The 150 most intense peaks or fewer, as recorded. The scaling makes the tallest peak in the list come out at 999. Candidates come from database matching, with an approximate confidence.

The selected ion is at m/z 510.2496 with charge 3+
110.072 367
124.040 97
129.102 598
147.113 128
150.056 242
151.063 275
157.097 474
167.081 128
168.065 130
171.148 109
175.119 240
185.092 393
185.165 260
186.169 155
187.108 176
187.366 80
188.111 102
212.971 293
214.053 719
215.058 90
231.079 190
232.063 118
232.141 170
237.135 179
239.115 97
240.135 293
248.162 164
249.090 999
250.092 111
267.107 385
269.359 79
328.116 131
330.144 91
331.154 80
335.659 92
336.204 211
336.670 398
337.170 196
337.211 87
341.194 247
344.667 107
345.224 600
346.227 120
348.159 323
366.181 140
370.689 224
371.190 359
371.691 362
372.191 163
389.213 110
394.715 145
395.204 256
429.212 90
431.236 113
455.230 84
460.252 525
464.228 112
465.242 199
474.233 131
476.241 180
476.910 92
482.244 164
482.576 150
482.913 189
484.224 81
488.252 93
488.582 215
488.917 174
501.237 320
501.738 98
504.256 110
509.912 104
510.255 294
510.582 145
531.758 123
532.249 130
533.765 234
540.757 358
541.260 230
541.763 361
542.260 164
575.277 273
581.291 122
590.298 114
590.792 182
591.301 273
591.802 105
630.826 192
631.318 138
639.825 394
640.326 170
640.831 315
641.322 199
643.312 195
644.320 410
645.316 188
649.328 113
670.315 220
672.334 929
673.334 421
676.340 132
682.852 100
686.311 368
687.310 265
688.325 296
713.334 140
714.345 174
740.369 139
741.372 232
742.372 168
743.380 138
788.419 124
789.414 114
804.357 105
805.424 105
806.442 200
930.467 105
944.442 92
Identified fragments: 110.072: immonium H, 175.119: y1, 185.092: b2-CH4SO, 231.079: b2-H2O, 232.141: y2, 249.090: b2, 250.092: b2 isotope, 328.116: internal-PDD, 330.144: b3-H2O, 336.670: y6^2+, 337.170: y6^2+ isotope, 345.224: y3, 346.227: y3 isotope, 348.159: b3, 429.212: b7^2+, 460.252: y4, 465.242: y8^2+, 488.917: precursor-CH4SO^3+, 504.256: precursor-H2O^3+, 510.255: precursor^3+, 541.763: y9^2+, 542.260: y9^2+ isotope, 575.277: y5, 591.301: y10^2+, 591.802: y10^2+ isotope, 672.334: y6, 673.334: y6 isotope, 714.345: y12^2+
What it could be:
1. TM(ox)VVH(ox)EKPDDLGR	less likely, 35%
2. TM(ox)VVHEKP(ox)DDLGR	less likely, 30%
Localization is not certain.

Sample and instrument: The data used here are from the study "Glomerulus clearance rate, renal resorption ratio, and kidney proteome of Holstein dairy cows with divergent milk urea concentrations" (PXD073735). Sample from Bos taurus. Sample details: strain: German Holstein; material: kidney cortex and medulla; medium: total mixed ration, 15% crude protein. Protein cleavage by trypsin. Instrument used: Q Exactive HF.